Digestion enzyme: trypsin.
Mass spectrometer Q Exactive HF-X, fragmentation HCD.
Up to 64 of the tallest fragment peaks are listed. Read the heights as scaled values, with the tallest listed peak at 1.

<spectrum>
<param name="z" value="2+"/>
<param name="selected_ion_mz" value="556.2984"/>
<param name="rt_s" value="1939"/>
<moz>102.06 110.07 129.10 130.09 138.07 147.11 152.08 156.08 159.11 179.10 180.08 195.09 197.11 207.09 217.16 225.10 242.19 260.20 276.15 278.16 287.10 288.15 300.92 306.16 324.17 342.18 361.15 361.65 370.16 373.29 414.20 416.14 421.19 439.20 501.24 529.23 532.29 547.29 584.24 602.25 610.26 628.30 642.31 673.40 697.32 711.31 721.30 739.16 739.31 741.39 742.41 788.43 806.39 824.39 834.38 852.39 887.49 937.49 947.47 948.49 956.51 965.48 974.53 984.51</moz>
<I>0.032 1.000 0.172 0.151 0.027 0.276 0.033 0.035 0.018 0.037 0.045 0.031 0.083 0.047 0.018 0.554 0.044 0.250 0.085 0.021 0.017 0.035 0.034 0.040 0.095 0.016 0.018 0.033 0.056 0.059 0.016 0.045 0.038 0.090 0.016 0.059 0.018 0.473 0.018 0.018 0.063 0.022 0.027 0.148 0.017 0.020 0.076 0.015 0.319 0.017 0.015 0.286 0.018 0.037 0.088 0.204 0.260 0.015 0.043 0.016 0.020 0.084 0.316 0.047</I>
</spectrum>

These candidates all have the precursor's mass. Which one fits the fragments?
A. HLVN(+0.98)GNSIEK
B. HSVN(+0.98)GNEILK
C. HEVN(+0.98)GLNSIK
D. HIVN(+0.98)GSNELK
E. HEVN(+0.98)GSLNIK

B.

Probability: 99%
Explained peaks: {"y1": 147.11, "y2": 260.20, "y3": 373.29, "y6": 673.40, "y7": 788.43, "y8": 887.49, "y9": 974.53, "b2": 225.10, "b3": 324.17, "b4": 439.20, "b6": 610.26, "b7": 739.31, "b7++": 370.16, "b8": 852.39, "b9": 965.48, "y1-H2O": 129.10, "y1-NH3": 130.09, "y2-H2O": 242.19, "y9-H2O": 956.51, "b2-H2O": 207.09, "b3-H2O": 306.16, "b4-H2O": 421.19, "b7-H2O": 721.30, "b7-H2O++": 361.15, "b7-NH3++": 361.65, "b8-H2O": 834.38, "b9-H2O": 947.47, "a2": 197.11, "a7": 711.31, "a8": 824.39, "a9": 937.49, "precursor-H2O++": 547.29, "N(+0.98)GN internal": 287.10, "GNEI internal": 414.20, "N(+0.98)GNE internal": 416.14, "E immonium": 102.06, "H immonium": 110.07}